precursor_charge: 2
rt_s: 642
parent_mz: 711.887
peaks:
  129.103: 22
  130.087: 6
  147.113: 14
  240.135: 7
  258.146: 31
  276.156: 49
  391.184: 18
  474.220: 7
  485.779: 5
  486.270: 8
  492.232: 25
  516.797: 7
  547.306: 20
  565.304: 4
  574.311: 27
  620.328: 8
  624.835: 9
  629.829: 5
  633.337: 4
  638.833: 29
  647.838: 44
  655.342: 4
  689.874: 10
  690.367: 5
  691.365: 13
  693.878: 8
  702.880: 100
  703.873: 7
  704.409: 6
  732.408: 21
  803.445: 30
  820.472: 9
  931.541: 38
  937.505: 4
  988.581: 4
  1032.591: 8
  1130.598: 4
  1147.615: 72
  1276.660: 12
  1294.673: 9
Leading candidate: LTDRFVAKTDEK
How sure: almost certain, 99%
Modified residues: none; Bond coverage: 10 of 11; Order not fixed by the main ion series: T2-D3
Peak labels:
y1-H2O: 129.10
y1-NH3: 130.09
y1: 147.11
y2-H2O: 258.15
y2: 276.16
y3: 391.18
y4-H2O: 474.22
b4: 486.27
y4: 492.23
b9^2: 516.80
y9^2: 547.31
b10-H2O^2: 565.30
b10^2: 574.31
y5: 620.33
b11-H2O^2: 629.83
b5: 633.34
b11^2: 638.83
y11^2: 655.34
y6: 691.37
parent-H2O^2: 702.88
a6: 704.41
b6: 732.41
b7: 803.45
b8: 931.54
y8: 937.51
b9: 1032.59
b10-NH3: 1130.60
b10: 1147.62
b11: 1276.66

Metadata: Species listed for the study: Nitratidesulfovibrio vulgaris str. Hildenborough and Methanococcus maripaludis S2. Recorded for this sample: material: whole cells; medium: CCMA medium, anaerobic, 37 °C; time: stationary phase. For digestion, trypsin was used. Spectra were recorded on Orbitrap Exploris 480 using HCD fragmentation.